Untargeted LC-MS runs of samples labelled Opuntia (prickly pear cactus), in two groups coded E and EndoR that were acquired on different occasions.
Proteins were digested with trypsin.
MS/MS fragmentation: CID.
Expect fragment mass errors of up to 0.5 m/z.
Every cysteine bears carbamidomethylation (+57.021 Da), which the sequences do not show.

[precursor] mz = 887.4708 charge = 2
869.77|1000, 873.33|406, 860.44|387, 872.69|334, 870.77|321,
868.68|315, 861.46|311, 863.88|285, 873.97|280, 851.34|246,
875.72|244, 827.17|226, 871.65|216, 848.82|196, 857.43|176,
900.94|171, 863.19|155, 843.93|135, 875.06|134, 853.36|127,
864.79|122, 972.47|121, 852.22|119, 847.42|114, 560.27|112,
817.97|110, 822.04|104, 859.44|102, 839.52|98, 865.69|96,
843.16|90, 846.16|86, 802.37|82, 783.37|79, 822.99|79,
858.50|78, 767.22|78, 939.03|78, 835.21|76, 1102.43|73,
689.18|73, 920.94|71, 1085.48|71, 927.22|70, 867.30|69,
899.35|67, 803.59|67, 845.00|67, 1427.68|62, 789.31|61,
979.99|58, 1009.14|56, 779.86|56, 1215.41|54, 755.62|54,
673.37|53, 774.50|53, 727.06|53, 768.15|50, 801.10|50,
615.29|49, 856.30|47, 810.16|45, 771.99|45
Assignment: DVDMVIEAVIENVSLK
Estimated confidence: 90%
Chemical formula: C77H132N18O27S | Monoisotopic mass: 1772.9230 Da | Error: +2.3 ppm | Cleavages seen: 3 of 15 | Residues whose order the peaks leave open: D1-I6, E7-A8, V9-I10, E11-K16
Peaks accounted for:
| m/z | ion |
|---|---|
| 873.33 | b8 |
| 972.47 | y9 or b9 |
| 560.27 | y5 or b5 |
| 802.37 | y7 or b7 |
| 689.18 | y6 |
| 1085.48 | b10 |
| 673.37 | b6 |